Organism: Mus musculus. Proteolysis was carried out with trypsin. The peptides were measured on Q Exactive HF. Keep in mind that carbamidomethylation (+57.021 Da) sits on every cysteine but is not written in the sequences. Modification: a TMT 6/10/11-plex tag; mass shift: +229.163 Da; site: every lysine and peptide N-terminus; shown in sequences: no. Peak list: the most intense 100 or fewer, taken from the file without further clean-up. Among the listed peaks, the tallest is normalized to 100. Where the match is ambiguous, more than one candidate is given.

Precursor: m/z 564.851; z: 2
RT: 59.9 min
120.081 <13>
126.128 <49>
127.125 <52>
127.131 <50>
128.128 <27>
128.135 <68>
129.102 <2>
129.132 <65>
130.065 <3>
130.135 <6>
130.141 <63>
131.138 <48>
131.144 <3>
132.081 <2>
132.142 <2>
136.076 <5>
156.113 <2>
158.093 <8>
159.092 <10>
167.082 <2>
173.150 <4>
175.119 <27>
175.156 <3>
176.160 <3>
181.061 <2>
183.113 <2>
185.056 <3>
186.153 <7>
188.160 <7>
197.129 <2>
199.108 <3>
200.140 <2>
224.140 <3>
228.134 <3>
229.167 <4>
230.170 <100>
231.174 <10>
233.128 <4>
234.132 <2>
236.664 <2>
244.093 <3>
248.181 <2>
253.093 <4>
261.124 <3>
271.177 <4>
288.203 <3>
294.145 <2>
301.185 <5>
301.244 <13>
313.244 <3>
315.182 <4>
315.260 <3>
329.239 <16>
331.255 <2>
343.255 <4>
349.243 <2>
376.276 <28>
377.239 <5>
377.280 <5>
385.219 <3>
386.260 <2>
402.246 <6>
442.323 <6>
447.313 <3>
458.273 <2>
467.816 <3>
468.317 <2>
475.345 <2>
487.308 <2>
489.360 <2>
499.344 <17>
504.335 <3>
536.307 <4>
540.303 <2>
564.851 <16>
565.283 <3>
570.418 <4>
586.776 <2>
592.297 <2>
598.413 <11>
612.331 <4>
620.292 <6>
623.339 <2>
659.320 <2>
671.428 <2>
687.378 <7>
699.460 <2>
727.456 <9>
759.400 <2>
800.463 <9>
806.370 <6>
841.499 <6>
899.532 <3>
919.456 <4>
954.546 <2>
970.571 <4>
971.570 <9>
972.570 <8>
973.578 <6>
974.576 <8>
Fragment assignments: 175.12 -> y1 +R; 288.20 -> y2 +L; 402.25 -> y3 +N; 687.38 -> y6 +GVE; 800.46 -> y7 +I; 329.24 -> b1 +V; 442.32 -> b2 +I; 499.34 -> b3 +G; 598.41 -> b4 +V; 727.46 -> b5 +E; 841.50 -> b6 +N; 158.09 -> y1-NH3; 271.18 -> y2-NH3; 385.22 -> y3-NH3; 301.24 -> a1; 570.42 -> a4; 699.46 -> a5; 564.85 -> p^2; 230.17 -> whole tag; 126.13 -> tag reporter; 127.13 -> tag reporter; 127.13 -> tag reporter; 128.13 -> tag reporter; 128.14 -> tag reporter; 129.13 -> tag reporter; 130.14 -> tag reporter; 130.14 -> tag reporter; 131.14 -> tag reporter; 131.14 -> tag reporter; 132.14 -> tag reporter M+1; 231.17 -> whole tag M+1
Top hit: VIGVENLR
Confidence in the match: 0.99
Calculated mass: 1127.6865 Da
Backbone bonds with an ion: 7 of 7
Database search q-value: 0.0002
Residues the ladder does not order: none